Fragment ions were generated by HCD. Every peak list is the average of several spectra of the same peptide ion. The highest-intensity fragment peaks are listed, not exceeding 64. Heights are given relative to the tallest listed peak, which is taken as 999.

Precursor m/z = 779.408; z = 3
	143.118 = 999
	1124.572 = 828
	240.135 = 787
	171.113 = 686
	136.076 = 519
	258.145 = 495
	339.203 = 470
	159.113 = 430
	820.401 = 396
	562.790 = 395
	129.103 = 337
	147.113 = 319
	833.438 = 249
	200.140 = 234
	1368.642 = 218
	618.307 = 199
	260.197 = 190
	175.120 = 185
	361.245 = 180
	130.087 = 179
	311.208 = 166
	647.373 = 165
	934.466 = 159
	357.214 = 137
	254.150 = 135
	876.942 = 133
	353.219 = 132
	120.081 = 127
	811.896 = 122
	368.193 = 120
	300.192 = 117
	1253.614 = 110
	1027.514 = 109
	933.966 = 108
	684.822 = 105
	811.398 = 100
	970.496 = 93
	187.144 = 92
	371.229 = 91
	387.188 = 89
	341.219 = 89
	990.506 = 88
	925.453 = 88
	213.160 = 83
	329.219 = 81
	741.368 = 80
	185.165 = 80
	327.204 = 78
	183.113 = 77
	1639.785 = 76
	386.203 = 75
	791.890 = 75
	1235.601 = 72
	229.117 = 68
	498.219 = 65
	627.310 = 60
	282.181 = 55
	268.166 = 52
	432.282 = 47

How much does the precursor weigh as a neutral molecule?
2335.202 Da, from (m/z − 1.00728) × 3.

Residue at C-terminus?
Lysine, i.e. K.

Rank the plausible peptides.
AVSVLNLGTIDEPGHADNTATLK [confident]

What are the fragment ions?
{"143.12": "a2", "1124.57": "y11", "240.14": "b3-H2O", "171.11": "b2", "258.15": "b3", "339.20": "b4-H2O", "820.40": "y16++", "562.79": "y11++", "129.10": "y1-H2O", "147.11": "y1", "833.44": "y8", "1368.64": "y13", "618.31": "y12-H2O++", "260.20": "y2", "361.25": "y3", "130.09": "y1-NH3", "647.37": "y6", "934.47": "y18++ M+1", "357.21": "b4", "876.94": "y17++", "811.90": "y16-H2O++ M+1", "300.19": "int(SVL)", "1253.61": "y12", "1027.51": "y10", "933.97": "y18++", "684.82": "y13++", "811.40": "y16-H2O++", "970.50": "y9", "387.19": "int(GTID)", "341.22": "int(LNL)", "990.51": "y19++", "925.45": "y18-NH3++", "213.16": "int(VL)", "329.22": "a4", "741.37": "y14++", "185.17": "int(VL-CO)", "327.20": "int(VLN)", "1639.79": "y16", "386.20": "int(NLGT)", "791.89": "y15++", "1235.60": "y12-H2O", "229.12": "int(ID)", "627.31": "y12++", "282.18": "int(SVL-H2O)", "432.28": "y4"}

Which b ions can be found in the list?
b2, b3 and b4.

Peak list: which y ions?
y1, y2, y3, y4, y6, y8, y9, y10, y11, y12, y13, y14, y15, y16, y17, y18 and y19.

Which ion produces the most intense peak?
The ion a2 accounts for m/z 143.118: the first 2 residues (AV), charge 1+, minus CO.